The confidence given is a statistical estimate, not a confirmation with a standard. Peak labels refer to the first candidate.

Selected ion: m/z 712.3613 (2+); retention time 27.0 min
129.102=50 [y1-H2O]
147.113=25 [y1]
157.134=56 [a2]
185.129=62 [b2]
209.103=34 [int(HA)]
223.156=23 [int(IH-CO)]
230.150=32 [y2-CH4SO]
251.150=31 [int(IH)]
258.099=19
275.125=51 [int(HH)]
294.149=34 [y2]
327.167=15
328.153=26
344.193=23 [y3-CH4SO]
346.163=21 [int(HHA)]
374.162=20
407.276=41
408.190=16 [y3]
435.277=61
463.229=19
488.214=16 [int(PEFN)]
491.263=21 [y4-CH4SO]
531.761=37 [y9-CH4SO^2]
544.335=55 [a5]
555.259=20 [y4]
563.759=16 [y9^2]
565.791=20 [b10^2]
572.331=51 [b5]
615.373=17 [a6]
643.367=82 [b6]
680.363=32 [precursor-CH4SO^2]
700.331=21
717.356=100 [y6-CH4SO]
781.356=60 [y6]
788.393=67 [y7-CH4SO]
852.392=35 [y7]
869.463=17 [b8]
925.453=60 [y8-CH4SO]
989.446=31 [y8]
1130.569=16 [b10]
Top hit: AIIHHAPEFNM[+15.9949]K (near certain, 99%)
Chemical formula: C64H98N18O17S
Monoisotopic mass: 1422.7078 Da
Intensity explained: 84%
Bond coverage: 9 of 11
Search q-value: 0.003
Observed mass: 1422.708 Da

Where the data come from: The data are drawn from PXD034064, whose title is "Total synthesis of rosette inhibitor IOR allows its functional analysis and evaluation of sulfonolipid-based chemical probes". Protease used: trypsin.